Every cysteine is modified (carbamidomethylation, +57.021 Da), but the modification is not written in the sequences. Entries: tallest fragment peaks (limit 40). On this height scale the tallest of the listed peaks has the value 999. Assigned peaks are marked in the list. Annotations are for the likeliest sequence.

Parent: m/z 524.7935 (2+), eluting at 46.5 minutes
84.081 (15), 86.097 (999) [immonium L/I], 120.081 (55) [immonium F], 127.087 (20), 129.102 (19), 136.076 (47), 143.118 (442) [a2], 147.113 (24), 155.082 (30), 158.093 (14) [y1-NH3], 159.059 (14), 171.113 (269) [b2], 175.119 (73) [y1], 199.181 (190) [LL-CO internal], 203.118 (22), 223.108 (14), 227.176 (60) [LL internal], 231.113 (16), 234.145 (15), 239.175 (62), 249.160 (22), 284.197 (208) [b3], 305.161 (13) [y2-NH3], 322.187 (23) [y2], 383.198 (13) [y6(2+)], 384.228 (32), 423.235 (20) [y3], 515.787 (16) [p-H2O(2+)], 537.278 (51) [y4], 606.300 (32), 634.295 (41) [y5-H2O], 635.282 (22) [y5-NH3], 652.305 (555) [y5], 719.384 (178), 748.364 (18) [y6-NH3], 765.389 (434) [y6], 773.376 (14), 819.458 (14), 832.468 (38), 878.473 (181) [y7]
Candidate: GLLLS(+27.99)NTFR (0.90)
Modified residues: formylation on S5 | Formula: C47H77N13O14 | Calculated mass: 1047.5713 Da | Error: +1.1 ppm | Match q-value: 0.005 | Source protein: Phycobilisome rod-core linker polypeptide CpcG (cpcG, P73093) | Position in protein: 83-91 | Order not shown by the fragments: G1-L2

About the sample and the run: The sample originates from Synechocystis sp. PCC 6803 substr. GT-I. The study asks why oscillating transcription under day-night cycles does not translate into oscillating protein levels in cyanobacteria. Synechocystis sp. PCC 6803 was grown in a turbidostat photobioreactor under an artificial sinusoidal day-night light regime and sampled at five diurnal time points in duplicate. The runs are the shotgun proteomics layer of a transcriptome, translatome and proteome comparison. The sample was digested using trypsin. Spectra were acquired by HCD fragmentation; the instrument was Q Exactive HF.